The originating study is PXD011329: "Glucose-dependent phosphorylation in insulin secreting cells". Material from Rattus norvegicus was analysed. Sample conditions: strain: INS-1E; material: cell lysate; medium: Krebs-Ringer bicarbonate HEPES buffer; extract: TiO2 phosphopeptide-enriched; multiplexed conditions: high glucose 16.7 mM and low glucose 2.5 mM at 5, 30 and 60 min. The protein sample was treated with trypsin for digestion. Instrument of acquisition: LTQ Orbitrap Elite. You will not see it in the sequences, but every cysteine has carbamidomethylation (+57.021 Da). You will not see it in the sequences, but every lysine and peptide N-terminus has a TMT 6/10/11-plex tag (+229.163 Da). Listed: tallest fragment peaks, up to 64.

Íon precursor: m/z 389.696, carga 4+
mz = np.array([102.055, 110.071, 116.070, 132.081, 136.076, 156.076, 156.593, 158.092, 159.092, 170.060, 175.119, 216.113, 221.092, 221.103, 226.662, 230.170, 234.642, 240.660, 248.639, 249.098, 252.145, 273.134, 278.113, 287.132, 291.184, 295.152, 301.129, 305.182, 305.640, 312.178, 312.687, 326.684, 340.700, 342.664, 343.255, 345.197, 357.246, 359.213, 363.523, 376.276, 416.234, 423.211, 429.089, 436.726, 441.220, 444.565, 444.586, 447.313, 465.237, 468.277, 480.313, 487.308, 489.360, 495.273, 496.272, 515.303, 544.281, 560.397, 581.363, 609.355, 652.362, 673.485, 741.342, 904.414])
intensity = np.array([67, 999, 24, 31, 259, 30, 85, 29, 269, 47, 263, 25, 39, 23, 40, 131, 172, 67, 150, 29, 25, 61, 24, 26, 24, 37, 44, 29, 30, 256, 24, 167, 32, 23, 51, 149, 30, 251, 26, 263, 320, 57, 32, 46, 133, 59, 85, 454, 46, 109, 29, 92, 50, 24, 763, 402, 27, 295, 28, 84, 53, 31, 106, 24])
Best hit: DAVHYGGWEHR
Estimated confidence: confident
PTMs: only the fixed ones
Theoretical neutral mass: 1554.7531 Da
Explained intensity: 55%
Backbone bonds with an ion: 10 of 10
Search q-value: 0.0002
Stretches of unproven order: none
Fragment assignments:
E immonium: 102.055
H immonium: 110.071
Y immonium: 136.076
y2 2+: 156.593
y1-NH3: 158.092
W immonium: 159.092
y1: 175.119
int(YG): 221.092
intact tag: 230.170
int(HY-CO): 273.134
int(YGG): 278.113
y2-NH3: 295.152
int(HY): 301.129
y4-NH3 2+: 305.640
y2: 312.178
b4 2+: 326.684
y5 2+: 342.664
b1: 345.197
b2: 416.234
y3-H2O: 423.211
b6 2+: 436.726
y3: 441.220
b7 2+: 465.237
a3: 487.308
b3: 515.303
b4: 652.362
y6: 741.342
y7: 904.414